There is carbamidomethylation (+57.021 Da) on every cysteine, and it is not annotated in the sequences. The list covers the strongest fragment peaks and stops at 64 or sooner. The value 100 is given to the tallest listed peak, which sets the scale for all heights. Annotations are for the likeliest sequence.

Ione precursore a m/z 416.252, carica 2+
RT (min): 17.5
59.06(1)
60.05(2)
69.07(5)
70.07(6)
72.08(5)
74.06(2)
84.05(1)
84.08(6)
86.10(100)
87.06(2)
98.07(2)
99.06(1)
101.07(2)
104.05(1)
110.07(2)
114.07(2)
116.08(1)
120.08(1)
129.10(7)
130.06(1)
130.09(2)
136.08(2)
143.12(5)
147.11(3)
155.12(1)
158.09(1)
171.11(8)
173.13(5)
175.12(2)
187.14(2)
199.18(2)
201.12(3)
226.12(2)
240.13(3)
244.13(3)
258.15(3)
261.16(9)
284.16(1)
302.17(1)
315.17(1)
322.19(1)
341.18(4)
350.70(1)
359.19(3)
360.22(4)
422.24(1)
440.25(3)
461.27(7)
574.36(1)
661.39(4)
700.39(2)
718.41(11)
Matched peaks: imm S at 60.05, imm V at 72.08, imm T at 74.06, imm K-NH3 at 84.08, imm L/I at 86.10, imm N at 87.06, y1-H2O at 129.10, y1-NH3 at 130.09, a2 at 143.12, y1 at 147.11, b2 at 171.11, SI-CO internal at 173.13, SI internal at 201.12, b3-H2O at 240.13, y2-NH3 at 244.13, b3 at 258.15, y2 at 261.16, SIT-H2O internal at 284.16, SIT internal at 302.17, TVN internal at 315.17, y6-H2O 2+ at 322.19, y7-H2O 2+ at 350.70, GSIT internal at 359.19, y3 at 360.22, y4 at 461.27, y5 at 574.36, y6 at 661.39, y7-H2O at 700.39, y7 at 718.41
Match: IGSITVNK (99%)
Molecular formula: C36H66N10O12
Monoisotopic mass: 830.4862 Da
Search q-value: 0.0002
Source protein: Repeat protein (ANACAC_01693, B0MDQ0)
Protein positions: 153-160
Measured neutral mass: 830.489 Da

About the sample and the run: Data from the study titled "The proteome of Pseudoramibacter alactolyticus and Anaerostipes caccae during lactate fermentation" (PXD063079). Species listed for the study: Anaerostipes caccae and Pseudoramibacter alactolyticus. Conditions of this sample: material: cells; time: mid-exponential phase. Proteolysis was carried out with trypsin. Acquired on Q Exactive with HCD.